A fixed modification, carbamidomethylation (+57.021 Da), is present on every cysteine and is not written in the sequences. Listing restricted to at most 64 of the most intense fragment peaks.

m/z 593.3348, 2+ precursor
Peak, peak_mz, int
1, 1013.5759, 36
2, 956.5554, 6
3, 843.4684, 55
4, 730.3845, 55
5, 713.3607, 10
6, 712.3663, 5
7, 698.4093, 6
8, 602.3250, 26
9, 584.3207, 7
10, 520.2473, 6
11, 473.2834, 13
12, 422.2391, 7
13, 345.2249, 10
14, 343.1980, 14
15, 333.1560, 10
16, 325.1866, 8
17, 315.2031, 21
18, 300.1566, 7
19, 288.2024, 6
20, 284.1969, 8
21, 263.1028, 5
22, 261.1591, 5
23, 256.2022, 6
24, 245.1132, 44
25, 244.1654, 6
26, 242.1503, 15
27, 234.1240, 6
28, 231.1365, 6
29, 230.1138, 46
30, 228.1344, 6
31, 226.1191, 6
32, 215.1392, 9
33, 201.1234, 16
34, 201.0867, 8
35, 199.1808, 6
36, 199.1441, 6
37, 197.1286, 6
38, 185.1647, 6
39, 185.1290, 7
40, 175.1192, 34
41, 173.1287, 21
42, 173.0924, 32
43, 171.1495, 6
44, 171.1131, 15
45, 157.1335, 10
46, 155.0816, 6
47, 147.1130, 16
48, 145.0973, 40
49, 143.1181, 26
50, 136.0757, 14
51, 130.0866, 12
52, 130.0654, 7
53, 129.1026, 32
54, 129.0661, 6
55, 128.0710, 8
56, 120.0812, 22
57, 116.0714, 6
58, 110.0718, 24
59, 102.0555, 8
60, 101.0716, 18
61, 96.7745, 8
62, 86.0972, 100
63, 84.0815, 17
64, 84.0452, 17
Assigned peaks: 175.1192 is y1; 288.2024 is y2; 345.2249 is y3; 473.2834 is y4; 602.3250 is y5; 730.3845 is y6; 843.4684 is y7; 422.2391 is y7²⁺; 956.5554 is y8; 1013.5759 is y9; 173.0924 is b2; 230.1138 is b3; 343.1980 is b4; 713.3607 is y6-NH3; 155.0816 is b2-H2O; 325.1866 is b4-H2O; 145.0973 is a2; 315.2031 is a4; 129.0661 is int. AG; 143.1181 is int. GL-CO; 171.1131 is int. GL; 242.1503 is int. LQ; 284.1969 is int. GLL; 84.0452 is imm(E-H2O); 86.0972 is imm(L/I); 101.0716 is imm(Q); 102.0555 is imm(E)
Top hit: TAGLLQEQGIR, very strong
Modifications: none
Molecular formula: C50H88N16O17
Precursor error: +3.1 ppm
Specificity: one end was not made by the enzyme

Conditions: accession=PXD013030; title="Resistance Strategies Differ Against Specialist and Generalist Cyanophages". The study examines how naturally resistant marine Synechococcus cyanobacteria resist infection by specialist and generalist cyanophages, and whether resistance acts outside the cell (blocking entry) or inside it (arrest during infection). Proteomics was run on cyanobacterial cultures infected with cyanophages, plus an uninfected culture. The protein sample was treated with trypsin for digestion. The mass spectrometer used was Q Exactive, with HCD as the fragmentation method.